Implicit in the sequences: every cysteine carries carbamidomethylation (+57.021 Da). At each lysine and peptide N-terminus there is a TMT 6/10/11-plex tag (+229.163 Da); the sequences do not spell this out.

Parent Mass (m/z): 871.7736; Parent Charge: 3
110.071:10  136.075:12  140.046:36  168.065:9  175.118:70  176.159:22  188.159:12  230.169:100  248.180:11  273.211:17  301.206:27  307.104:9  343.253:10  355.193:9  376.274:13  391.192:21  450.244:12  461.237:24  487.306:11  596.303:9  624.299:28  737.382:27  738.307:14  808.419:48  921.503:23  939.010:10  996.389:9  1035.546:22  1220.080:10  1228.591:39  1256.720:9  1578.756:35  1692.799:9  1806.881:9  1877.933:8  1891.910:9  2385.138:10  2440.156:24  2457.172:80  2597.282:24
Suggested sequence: ACYLALNPQKEESMESER
ID confidence: firm, 99%
Formula: C105[13C]8H183N27[15N]2O37S2 | Matched intensity: 57% | Protein's organism: Nematostella vectensis | Observed mass: 2612.299 Da | Order not shown by the fragments: P8-K10, S13-E15, S16-E17
Interpreted peaks:
136.075  Imm-Y
175.118  y1
230.169  cleaved tag
273.211  a1
301.206  b1
391.192  y3
461.237  b2
487.306  int(KE)
596.303  a3
624.299  b3
737.382  b4
738.307  y6
808.419  b5
921.503  b6
996.389  y8
1035.546  b7
1578.756  y11
1692.799  y12

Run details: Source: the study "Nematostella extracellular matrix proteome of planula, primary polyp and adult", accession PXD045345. Sample species: Nematostella vectensis. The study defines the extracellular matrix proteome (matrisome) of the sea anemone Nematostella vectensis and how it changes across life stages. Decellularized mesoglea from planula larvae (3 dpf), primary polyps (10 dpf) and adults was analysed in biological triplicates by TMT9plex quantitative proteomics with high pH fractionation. Recorded for this sample: material: decellularized mesoglea (extracellular matrix). The peptides come from proteins digested with trypsin. Acquisition was done on Q Exactive.